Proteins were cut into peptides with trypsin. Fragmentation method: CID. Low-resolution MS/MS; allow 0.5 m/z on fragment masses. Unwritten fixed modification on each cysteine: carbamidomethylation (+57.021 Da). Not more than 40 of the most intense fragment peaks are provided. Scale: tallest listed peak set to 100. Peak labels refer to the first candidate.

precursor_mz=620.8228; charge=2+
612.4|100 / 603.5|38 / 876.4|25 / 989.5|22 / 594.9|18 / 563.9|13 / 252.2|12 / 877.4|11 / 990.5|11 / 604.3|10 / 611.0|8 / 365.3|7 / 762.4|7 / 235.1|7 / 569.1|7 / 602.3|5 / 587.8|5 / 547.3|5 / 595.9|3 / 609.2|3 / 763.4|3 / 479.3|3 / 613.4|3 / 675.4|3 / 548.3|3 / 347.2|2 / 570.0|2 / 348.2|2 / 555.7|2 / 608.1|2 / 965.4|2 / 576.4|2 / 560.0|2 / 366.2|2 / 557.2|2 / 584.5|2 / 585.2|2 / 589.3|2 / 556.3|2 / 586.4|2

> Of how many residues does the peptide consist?
It has 11 residues.

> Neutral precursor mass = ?
Subtract 1.00728 from the m/z and multiply the result by 2: 1239.631 Da.

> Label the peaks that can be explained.
ion	m/z
y5	547.3
y6	675.4
y7	762.4
y8	876.4
y9	989.5
y10^2+	563.9
b2	252.2
b3	365.3
b4	479.3
b2-NH3	235.1
b3-H2O	347.2
b3 isotope	366.2
y8 isotope	877.4
y9 isotope	990.5

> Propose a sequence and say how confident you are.
1) NHLNSQSALTR, secure

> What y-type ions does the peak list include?
y5, y6, y7, y8, y9 and y10.